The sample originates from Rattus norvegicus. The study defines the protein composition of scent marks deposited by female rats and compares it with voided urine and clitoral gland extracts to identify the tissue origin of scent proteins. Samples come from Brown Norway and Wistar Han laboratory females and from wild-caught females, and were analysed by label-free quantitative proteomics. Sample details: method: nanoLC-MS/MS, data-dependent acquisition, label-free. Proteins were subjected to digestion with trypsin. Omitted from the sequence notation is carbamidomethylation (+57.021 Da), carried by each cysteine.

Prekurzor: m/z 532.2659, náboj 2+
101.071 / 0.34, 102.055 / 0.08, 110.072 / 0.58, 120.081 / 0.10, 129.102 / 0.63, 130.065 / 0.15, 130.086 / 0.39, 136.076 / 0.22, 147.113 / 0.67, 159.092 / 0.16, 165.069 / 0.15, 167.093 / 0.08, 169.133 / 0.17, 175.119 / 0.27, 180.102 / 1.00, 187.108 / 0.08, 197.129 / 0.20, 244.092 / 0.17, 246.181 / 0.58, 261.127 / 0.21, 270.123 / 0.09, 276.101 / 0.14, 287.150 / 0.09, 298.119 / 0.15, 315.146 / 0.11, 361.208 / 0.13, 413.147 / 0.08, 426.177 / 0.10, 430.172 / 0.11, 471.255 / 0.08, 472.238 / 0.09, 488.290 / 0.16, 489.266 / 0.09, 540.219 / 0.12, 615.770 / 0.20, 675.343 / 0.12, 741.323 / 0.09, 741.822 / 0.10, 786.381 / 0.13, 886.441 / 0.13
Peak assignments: y1 +K at 147.113, y2 +V at 246.181, y3 +D at 361.208, y4 +Q at 489.266, y5 +W at 675.343, b2 +IM(+15.99) at 261.127, y1-H2O at 129.102, y1-NH3 at 130.086, y4-H2O at 471.255, y4-NH3 at 472.238, y6-NH3 at 786.381, y7-CH4SO at 886.441, b2-CH4SO at 197.129, WQD internal at 430.172, immonium Q at 101.071, immonium W at 159.092
Sequence: IM(+15.99)QWQDVK [high, 99%]
Monoisotopic mass: 1062.5168 Da
Precursor mass error: +0.4 ppm
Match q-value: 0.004
Order not fixed by the main ion series: I1-M2